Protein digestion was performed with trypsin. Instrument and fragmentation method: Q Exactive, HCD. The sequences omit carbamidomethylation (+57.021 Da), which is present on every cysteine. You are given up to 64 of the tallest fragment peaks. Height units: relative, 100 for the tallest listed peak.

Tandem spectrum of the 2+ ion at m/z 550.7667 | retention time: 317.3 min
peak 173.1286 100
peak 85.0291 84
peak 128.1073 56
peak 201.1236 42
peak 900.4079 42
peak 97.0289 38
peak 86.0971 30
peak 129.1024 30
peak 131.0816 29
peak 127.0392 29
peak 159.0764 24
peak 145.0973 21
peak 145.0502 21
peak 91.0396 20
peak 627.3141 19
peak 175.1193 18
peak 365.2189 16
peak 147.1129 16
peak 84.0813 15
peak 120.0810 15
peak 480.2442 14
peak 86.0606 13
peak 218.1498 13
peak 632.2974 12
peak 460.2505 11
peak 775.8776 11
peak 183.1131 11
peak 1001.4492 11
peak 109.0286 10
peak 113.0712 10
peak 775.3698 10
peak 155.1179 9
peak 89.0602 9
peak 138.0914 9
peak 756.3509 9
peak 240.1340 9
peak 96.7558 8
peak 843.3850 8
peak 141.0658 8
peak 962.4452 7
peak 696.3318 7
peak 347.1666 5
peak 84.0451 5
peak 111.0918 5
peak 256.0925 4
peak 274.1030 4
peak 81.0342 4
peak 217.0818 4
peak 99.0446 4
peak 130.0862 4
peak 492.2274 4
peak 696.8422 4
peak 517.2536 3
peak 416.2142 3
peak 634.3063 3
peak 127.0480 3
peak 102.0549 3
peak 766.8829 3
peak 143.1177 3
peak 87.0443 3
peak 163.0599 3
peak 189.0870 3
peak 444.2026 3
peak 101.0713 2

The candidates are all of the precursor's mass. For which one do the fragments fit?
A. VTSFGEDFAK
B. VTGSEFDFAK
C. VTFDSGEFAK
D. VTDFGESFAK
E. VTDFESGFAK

B = VTGSEFDFAK.

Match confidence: firm
Peaks accounted for:
147.1129 → y1
218.1498 → y2
365.2189 → y3
480.2442 → y4
627.3141 → y5
756.3509 → y6
843.3850 → y7
900.4079 → y8
1001.4492 → y9
201.1236 → b2
129.1024 → y1-H2O
130.0862 → y1-NH3
492.2274 → y9-H2O^2
183.1131 → b2-H2O
240.1340 → b3-H2O
173.1286 → a2
256.0925 → int GSE-H2O
274.1030 → int GSE
84.0451 → imm(E-H2O)
84.0813 → imm(K-NH3)
102.0549 → imm(E)
120.0810 → imm(F)